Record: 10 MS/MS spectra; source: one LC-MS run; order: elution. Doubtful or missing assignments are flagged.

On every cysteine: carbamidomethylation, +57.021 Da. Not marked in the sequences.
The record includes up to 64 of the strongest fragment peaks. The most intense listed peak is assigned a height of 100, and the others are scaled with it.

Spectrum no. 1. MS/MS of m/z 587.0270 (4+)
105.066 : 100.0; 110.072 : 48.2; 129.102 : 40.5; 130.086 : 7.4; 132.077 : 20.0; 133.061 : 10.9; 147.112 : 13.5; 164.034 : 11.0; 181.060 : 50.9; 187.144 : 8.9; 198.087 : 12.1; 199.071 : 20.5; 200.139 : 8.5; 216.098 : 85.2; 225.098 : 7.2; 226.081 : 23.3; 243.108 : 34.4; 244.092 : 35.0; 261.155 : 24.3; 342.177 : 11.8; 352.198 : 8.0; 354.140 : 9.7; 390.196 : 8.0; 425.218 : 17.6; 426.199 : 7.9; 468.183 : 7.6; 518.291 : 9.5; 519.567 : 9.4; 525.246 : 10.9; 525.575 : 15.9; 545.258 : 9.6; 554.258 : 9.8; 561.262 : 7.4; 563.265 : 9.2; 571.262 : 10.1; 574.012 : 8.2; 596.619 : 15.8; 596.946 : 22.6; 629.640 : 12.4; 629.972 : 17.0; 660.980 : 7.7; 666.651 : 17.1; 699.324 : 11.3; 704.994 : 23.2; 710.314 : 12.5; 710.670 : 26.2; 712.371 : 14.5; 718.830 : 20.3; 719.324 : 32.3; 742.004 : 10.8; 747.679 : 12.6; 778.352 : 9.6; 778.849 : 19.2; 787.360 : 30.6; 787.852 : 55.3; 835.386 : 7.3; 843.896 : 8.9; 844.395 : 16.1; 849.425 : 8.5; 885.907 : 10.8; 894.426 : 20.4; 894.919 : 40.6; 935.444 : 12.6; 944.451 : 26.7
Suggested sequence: SQNQVTIHSQDQ[+0.9840]EHGHKENK
Assignment confidence: 80%
Not ruled out: SQNQVTIHSQ[+0.9840]DQEHGHKENK (15%)
Source protein: Semenogelin-2 (SEMG2, Q02383)
Matched peaks for the first candidate: y1 +K = 147.112, y2 +N = 261.155, y3 +E = 390.196, y4 +K = 518.291, y6 +GH = 712.371, y7 +H = 849.425, y7 2+ = 425.218, y9 2+ +Q[+0.9840]E = 554.258, y12 2+ +SQD = 719.324, y13 2+ +H = 787.852, y13 3+ = 525.575, y14 2+ +I = 844.395, y14 3+ = 563.265, y15 2+ +T = 894.919, y15 3+ = 596.946, y16 2+ +V = 944.451, y16 3+ = 629.972, y18 3+ +NQ = 710.670, b2 +SQ = 216.098, y1-H2O = 129.102, y1-NH3 = 130.086, y9-H2O 2+ = 545.258, y12-H2O 2+ = 710.314, y13-H2O 2+ = 778.849, y14-H2O 2+ = 835.386, y15-H2O 2+ = 885.907, y16-H2O 2+ = 935.444, b2-H2O = 198.087, b2-NH3 = 199.071, int. HS = 225.098, int. QN = 243.108, int. QD = 244.092, int. NQV = 342.177, int. TIH = 352.198, int. HSQD = 468.183, immonium H = 110.072

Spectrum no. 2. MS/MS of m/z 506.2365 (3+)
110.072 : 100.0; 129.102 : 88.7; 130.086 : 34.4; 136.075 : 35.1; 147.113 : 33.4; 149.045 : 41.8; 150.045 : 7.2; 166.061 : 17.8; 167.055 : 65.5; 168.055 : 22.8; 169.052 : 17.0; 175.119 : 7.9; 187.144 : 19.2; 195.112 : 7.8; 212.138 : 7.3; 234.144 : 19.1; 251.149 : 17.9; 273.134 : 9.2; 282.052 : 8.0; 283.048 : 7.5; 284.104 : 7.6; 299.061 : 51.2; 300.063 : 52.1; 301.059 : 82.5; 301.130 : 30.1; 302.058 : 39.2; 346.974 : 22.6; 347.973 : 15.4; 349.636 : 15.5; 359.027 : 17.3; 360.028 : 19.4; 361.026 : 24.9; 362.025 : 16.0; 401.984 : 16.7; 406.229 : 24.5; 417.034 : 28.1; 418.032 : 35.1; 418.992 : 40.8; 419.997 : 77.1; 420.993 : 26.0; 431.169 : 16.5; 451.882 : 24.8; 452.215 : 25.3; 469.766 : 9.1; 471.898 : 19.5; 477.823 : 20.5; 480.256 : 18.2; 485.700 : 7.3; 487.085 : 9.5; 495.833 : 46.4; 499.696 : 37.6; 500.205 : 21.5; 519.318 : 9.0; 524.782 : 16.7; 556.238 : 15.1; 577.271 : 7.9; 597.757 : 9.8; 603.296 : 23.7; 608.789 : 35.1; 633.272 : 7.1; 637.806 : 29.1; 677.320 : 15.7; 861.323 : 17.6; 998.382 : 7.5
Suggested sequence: YHCREDHITASK
Assignment confidence: 99%
Explained intensity: 36% | Source protein: Dynein regulatory complex subunit 7 (DRC7, Q8IY82)
Matched peaks: y1 +K = 147.113, y2 +S = 234.144, y4 +TA = 406.229, y5 +I = 519.318, y10 2+ = 608.789, y11 2+ +H = 677.320, y11 3+ = 451.882, b2 +YH = 301.130, b6 = 861.323, b6 2+ = 431.169, b7 +H = 998.382, b7 2+ = 499.696, b8 2+ +I = 556.238, y1-H2O = 129.102, y1-NH3 = 130.086, b9-H2O 2+ = 597.757, b10-H2O 2+ = 633.272, a2 = 273.134, immonium H = 110.072, immonium Y = 136.075, y11 3+ M+1 = 452.215

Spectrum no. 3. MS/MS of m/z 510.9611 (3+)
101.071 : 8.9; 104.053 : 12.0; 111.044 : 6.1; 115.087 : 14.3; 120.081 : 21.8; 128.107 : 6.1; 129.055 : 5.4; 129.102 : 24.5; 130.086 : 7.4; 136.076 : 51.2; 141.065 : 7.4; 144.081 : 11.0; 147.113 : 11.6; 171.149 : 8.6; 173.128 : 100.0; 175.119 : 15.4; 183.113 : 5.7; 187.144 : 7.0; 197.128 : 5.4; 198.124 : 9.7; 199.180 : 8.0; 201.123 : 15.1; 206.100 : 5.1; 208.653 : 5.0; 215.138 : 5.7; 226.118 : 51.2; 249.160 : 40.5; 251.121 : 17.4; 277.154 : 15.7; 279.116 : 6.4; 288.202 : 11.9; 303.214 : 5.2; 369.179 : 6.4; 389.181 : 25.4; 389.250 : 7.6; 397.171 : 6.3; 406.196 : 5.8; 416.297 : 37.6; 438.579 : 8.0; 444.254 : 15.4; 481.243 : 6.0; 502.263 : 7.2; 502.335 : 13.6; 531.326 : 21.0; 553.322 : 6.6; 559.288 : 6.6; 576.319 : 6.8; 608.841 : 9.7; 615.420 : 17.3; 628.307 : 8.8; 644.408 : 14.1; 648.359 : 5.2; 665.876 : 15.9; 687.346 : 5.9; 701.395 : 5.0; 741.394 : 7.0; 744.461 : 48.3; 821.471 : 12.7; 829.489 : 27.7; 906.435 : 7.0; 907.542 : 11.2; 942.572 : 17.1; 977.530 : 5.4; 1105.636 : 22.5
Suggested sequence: SIPQYLGQLDIRK
Assignment confidence: 99%
Explained intensity: 62% | Source protein: Armadillo repeat-containing protein 12 (ARMC12, Q5T9G4)
Matched peaks: y1 +K = 147.113, y2 +R = 303.214, y3 +I = 416.297, y3 2+ = 208.653, y4 +D = 531.326, y5 +L = 644.408, y7 +GQ = 829.489, y8 +L = 942.572, y9 +Y = 1105.636, y9 2+ = 553.322, y11 2+ +PQ = 665.876, y11 3+ = 444.254, b2 +SI = 201.123, y1-H2O = 129.102, y1-NH3 = 130.086, y10-NH3 2+ = 608.841, b2-H2O = 183.113, b7-H2O = 741.394, a2 = 173.128, int. PQ-CO = 198.124, int. PQ = 226.118, int. YL-CO = 249.160, int. YL = 277.154, int. PQY = 389.181, int. IPQY = 502.263, int. PQYLG = 559.288, int. PQYLGQ = 687.346, immonium Q = 101.071, immonium Y = 136.076

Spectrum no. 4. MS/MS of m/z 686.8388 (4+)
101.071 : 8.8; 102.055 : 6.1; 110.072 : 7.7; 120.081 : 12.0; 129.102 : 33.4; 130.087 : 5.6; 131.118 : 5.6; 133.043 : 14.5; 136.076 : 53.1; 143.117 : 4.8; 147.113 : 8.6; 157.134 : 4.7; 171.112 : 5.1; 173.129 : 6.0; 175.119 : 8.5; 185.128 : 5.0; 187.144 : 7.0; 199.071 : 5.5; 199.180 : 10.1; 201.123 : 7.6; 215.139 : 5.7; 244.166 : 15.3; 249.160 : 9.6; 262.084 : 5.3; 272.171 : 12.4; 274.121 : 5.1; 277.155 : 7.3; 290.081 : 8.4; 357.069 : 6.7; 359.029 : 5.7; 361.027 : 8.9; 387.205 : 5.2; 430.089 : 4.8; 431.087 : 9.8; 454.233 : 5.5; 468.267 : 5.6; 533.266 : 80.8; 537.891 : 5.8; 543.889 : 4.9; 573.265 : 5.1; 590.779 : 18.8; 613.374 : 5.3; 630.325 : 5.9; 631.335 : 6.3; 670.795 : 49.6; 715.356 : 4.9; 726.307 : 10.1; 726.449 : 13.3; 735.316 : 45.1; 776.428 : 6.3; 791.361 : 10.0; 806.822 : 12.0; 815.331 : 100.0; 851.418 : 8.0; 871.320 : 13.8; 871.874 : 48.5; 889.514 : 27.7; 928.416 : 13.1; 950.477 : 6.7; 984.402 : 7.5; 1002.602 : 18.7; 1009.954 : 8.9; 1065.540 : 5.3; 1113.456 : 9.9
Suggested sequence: LKSVQGLYLLCECDGTVCYGRPR
Assignment confidence: 98%
Explained intensity: 73% | Source protein: Fascin-3 (FSCN3, Q9NQT6)
Matched peaks: y1 +R = 175.119, y2 +P = 272.171, y7 2+ = 454.233, y9 2+ +GT = 533.266, y10 2+ +D = 590.779, y11 2+ +C = 670.795, y12 2+ +E = 735.316, y13 2+ +C = 815.331, y13 3+ = 543.889, y14 2+ +L = 871.874, y15 2+ +L = 928.416, y16 2+ +Y = 1009.954, b6 = 613.374, b7 +L = 726.449, b8 +Y = 889.514, b9 +L = 1002.602, y4-NH3 = 468.267, y5-NH3 = 631.335, y6-NH3 = 791.361, y12-H2O 2+ = 726.307, y13-NH3 2+ = 806.822, int. GL-CO = 143.117, int. GL = 171.112, int. TV-CO = 173.129, int. TV = 201.123, int. LY-CO = 249.160, int. CE-CO = 262.084, int. LC = 274.121, int. LY = 277.155, int. CE = 290.081, int. LLC = 387.205, immonium Q = 101.071, immonium E = 102.055, immonium C(cam) = 133.043, immonium Y = 136.076

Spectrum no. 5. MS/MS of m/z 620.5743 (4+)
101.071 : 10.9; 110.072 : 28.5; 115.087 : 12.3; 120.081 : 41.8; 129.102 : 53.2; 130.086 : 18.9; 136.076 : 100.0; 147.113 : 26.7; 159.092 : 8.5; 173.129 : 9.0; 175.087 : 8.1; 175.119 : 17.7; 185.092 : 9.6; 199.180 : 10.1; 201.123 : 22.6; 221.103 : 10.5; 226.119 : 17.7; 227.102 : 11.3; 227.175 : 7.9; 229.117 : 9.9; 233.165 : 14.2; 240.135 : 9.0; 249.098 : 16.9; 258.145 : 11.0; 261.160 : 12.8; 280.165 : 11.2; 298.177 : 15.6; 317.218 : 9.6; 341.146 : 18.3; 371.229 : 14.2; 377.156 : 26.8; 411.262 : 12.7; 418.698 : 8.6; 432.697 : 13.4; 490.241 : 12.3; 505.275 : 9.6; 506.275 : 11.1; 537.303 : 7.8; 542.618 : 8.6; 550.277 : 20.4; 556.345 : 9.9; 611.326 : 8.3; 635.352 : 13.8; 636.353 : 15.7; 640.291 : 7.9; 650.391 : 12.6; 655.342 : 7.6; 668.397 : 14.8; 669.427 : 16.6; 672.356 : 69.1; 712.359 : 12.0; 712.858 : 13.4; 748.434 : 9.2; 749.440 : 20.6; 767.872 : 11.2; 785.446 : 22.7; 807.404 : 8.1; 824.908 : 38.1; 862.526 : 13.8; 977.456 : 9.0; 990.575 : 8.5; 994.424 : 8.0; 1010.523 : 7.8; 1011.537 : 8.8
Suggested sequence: EKPSILYPQDLADSHLPEEGLK
Assignment confidence: 90%
Explained intensity: 62% | Source protein: Centrosome-associated protein ALMS1 (ALMS1, Q8TCU4)
Matched peaks: y1 +K = 147.113, y3 +GL = 317.218, y6 +PEE = 672.356, y7 +L = 785.446, y13 2+ = 712.359, y15 2+ +PQ = 824.908, y15 3+ = 550.277, b2 +EK = 258.145, b6 = 668.397, y1-H2O = 129.102, y1-NH3 = 130.086, y14-NH3 2+ = 767.872, y18-H2O 2+ = 1010.523, b2-H2O = 240.135, b5-H2O = 537.303, b6-H2O = 650.391, int. SI-CO = 173.129, int. PS = 185.092, int. IL-CO = 199.180, int. SI = 201.123, int. PQ = 226.119, int. PE = 227.102, int. IL = 227.175, int. DL = 229.117, int. PSI-H2O = 280.165, int. PSI = 298.177, int. PQD = 341.146, int. PSIL = 411.262, int. PQDLAD = 640.291, immonium Q = 101.071, immonium H = 110.072, immonium Y = 136.076, y13 2+ M+1 = 712.858

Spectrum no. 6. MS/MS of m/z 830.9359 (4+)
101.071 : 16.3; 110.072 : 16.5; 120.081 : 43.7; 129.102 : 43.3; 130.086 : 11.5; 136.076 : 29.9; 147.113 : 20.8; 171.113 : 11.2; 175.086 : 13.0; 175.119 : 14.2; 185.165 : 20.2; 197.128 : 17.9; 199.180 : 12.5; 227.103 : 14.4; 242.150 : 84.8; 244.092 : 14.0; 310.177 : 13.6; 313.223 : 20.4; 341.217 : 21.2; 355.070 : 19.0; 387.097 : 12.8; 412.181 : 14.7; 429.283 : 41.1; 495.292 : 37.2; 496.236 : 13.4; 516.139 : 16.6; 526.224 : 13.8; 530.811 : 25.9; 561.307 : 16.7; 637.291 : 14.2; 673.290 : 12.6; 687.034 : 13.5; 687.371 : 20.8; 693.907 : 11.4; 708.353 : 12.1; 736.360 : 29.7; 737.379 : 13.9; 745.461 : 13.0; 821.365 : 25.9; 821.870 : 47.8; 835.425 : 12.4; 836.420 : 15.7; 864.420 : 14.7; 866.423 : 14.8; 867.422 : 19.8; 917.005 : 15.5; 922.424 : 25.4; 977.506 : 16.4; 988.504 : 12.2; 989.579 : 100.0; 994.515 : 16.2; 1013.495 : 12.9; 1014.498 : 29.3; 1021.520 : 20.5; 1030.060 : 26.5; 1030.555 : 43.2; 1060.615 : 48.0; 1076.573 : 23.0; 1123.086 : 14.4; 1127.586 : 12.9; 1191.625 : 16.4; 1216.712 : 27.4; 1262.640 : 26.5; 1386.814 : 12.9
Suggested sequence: AGLVDVDGHLVGEPEGQNFGLGVAPFSTKPGKK
Assignment confidence: 90%
Explained intensity: 63% | Source protein: Kinesin-like protein KIF9 (KIF9, Q9HAQ2)
Matched peaks: y1 +K = 147.113, y4 +PGK = 429.283, y7 +STK = 745.461, y9 +PF = 989.579, y9 2+ = 495.292, y10 +A = 1060.615, y10 2+ = 530.811, y12 +GV = 1216.712, y14 +GL = 1386.814, y14 2+ = 693.907, y18 2+ = 917.005, y20 2+ +PE = 1030.060, y20 3+ = 687.034, y22 2+ +GE = 1123.086, b3 +AGL = 242.150, b4 +V = 341.217, b9 = 864.420, b10 +L = 977.506, b11 +V = 1076.573, b13 +GE = 1262.640, y1-H2O = 129.102, y1-NH3 = 130.086, a2 = 101.071, a4 = 313.223, a9 = 836.420, int. GL = 171.113, int. EP = 227.103, int. PEGQ = 412.181, int. PEGQN = 526.224, int. PFSTK = 561.307, int. PEGQNF = 673.290, immonium H = 110.072, immonium F = 120.081, y20 3+ M+1 = 687.371, y20 2+ M+1 = 1030.555

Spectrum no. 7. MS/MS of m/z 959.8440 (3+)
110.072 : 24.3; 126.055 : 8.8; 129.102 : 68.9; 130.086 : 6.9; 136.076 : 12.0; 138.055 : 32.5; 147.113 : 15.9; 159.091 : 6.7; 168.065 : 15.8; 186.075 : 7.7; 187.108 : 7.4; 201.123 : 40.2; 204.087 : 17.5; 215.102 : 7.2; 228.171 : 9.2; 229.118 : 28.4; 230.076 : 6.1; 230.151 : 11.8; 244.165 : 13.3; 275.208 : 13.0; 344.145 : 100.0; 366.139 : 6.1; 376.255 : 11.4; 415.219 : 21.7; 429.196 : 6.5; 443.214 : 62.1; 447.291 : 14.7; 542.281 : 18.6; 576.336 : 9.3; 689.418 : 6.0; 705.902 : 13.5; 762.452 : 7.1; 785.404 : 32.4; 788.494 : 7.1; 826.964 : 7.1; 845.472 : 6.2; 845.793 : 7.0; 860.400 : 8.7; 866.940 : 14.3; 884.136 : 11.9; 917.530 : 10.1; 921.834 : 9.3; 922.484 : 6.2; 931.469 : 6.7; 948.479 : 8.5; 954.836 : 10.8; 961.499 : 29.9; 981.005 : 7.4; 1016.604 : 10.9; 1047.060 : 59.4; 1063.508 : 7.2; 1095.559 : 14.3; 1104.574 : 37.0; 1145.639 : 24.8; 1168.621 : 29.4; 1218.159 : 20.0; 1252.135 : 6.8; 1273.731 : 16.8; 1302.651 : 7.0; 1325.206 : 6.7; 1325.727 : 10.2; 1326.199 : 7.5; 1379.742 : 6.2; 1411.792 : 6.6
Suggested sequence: DIDVVKDPVEDELHKEVEVIEATKK
Assignment confidence: 99%
Explained intensity: 73% | Source protein: Tektin-2 (TEKT2, Q9UIF3)
Matched peaks: y1 +K = 147.113, y2 +K = 275.208, y3 +T = 376.255, y4 +A = 447.291, y5 +E = 576.336, y6 +I = 689.418, y7 +V = 788.494, y8 +E = 917.530, y9 +V = 1016.604, y10 +E = 1145.639, y11 +K = 1273.731, y12 2+ +H = 705.902, y14 2+ +EL = 826.964, y18 2+ = 1047.060, y19 2+ +D = 1104.574, y20 2+ +K = 1168.621, y21 2+ +V = 1218.159, y23 2+ +DV = 1325.206, b2 +DI = 229.118, b3 +D = 344.145, b4 +V = 443.214, b5 +V = 542.281, b7 +KD = 785.404, b15 2+ = 866.940, b16 2+ +E = 931.469, b17 2+ +V = 981.005, y1-H2O = 129.102, y1-NH3 = 130.086, y19-H2O 2+ = 1095.559, a2 = 201.123, a4 = 415.219, int. DV-CO = 187.108, int. DV = 215.102, int. VK = 228.171, int. TK = 230.151, immonium H = 110.072

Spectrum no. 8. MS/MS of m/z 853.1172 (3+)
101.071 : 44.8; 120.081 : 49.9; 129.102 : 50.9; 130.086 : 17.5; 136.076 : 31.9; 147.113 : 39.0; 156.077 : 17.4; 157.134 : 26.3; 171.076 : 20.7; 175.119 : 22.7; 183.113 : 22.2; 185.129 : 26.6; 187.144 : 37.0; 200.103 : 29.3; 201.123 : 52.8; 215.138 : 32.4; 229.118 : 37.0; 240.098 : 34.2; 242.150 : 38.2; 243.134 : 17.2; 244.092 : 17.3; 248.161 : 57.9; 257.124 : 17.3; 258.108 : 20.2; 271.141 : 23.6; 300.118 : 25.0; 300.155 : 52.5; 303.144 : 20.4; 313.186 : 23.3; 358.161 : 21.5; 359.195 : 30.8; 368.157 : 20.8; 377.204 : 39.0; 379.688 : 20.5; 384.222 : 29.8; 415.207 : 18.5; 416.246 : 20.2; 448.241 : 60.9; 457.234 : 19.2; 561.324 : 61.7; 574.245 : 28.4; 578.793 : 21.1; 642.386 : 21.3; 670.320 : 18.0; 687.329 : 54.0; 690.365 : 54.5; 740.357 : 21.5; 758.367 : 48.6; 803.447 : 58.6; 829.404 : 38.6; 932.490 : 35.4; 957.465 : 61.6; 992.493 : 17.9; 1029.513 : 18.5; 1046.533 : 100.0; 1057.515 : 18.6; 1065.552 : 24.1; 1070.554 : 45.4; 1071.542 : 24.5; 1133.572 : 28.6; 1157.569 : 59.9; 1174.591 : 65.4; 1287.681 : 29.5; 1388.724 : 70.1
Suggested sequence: STEQQLAAQLVTLQNELELAETK
Assignment confidence: 99%
Explained intensity: 77%
Matched peaks: y1 +K = 147.113, y2 +T = 248.161, y3 +E = 377.204, y4 +A = 448.241, y5 +L = 561.324, y6 +E = 690.365, y7 +L = 803.447, y8 +E = 932.490, y9 +N = 1046.533, y10 +Q = 1174.591, y11 +L = 1287.681, y12 +T = 1388.724, b5 = 574.245, b6 +L = 687.329, b7 +A = 758.367, b8 +A = 829.404, b9 +Q = 957.465, b10 +L = 1070.554, y1-H2O = 129.102, y1-NH3 = 130.086, y3-H2O = 359.195, y9-NH3 = 1029.513, y10-NH3 = 1157.569, y10-H2O 2+ = 578.793, b2-H2O = 171.076, b3-H2O = 300.118, b7-H2O = 740.357, int. LA-CO = 157.134, int. VT-H2O = 183.113, int. LA = 185.129, int. TL-CO = 187.144, int. AQ = 200.103, int. VT = 201.123, int. TL = 215.138, int. EQ-H2O = 240.098, int. QL = 242.150, int. EL = 243.134, int. NE = 244.092, int. QQ = 257.124, int. EQ = 258.108, int. AAQ = 271.141, int. QLA = 313.186, int. QLAA = 384.222, immonium Q = 101.071

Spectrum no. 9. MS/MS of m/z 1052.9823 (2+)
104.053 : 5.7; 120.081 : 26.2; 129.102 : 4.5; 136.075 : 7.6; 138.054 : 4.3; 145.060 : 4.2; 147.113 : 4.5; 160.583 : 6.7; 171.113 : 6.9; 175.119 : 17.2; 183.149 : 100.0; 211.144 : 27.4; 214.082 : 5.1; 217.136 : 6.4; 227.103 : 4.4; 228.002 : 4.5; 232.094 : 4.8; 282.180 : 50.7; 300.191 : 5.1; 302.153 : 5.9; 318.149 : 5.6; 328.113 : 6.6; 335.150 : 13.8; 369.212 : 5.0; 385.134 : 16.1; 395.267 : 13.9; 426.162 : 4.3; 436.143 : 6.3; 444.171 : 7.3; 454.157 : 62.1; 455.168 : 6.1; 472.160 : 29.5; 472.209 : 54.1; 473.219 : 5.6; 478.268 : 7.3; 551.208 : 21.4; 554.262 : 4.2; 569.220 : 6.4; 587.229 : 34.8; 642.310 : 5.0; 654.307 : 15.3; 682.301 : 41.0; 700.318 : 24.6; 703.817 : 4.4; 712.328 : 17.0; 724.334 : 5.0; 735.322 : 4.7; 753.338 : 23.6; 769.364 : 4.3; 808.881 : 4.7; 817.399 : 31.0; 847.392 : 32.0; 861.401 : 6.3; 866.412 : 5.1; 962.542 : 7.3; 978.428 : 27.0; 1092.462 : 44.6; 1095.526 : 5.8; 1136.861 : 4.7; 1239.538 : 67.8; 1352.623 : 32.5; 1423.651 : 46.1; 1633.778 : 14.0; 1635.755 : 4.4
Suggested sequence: [-17.0265]-QTDGSPIALFNMFIDHCR
Assignment confidence: 99%
Explained intensity: 85% | Source protein: Dynein axonemal heavy chain 7 (DNAH7, Q8WXX0)
Matched peaks: y1 +R = 175.119, y2 +C = 335.150, y3 +H = 472.209, y4 +D = 587.229, y5 +I = 700.318, y6 +F = 847.392, y7 +M = 978.428, y8 +N = 1092.462, y9 +F = 1239.538, y10 +L = 1352.623, y11 +A = 1423.651, y11 2+ = 712.328, y13 2+ +PI = 817.399, b3 +[-17.0265]-QTD = 328.113, b4 +G = 385.134, b5 +S = 472.160, b6 +P = 569.220, b7 +I = 682.301, b8 +A = 753.338, b9 +L = 866.412, y11-NH3 2+ = 703.817, y13-NH3 2+ = 808.881, b5-H2O = 454.157, b6-H2O = 551.208, b8-H2O = 735.322, a5 = 444.171, a7 = 654.307, int. GS = 145.060, int. PI-CO = 183.149, int. PI = 211.144, int. PIA = 282.180, int. SPIA = 369.212, int. PIAL = 395.267, immonium M = 104.053, immonium F = 120.081

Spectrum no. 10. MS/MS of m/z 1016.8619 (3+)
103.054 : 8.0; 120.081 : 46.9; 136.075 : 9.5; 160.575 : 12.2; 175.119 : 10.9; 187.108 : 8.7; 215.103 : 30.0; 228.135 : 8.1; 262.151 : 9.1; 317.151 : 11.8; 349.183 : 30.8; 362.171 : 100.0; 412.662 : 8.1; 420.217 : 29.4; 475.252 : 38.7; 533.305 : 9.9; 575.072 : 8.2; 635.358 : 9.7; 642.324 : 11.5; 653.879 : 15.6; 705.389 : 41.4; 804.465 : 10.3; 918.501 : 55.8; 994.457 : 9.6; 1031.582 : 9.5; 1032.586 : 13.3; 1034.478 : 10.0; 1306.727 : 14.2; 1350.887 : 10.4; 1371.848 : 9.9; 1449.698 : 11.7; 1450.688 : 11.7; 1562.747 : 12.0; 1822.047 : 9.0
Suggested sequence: DVFILGGTDDIQVLLDDSTINVATLASSR
Assignment confidence: 90%
Explained intensity: 68% | Source protein: Dynein axonemal heavy chain 6 (DNAH6, Q9C0G6)
Matched peaks: y1 +R = 175.119, y2 +S = 262.151, y3 +S = 349.183, y4 +A = 420.217, y5 +L = 533.305, y7 +AT = 705.389, y8 +V = 804.465, y9 +N = 918.501, y10 +I = 1031.582, b2 +DV = 215.103, b3 +F = 362.171, b4 +I = 475.252, a2 = 187.108, int. QV = 228.135, immonium F = 120.081

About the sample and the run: Sample species: Homo sapiens. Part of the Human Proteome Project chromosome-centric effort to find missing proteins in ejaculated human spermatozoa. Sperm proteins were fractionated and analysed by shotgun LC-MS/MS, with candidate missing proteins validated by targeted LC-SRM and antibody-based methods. Sample details: material: ejaculated spermatozoa. Protease used: trypsin. The spectra were recorded with HCD fragmentation.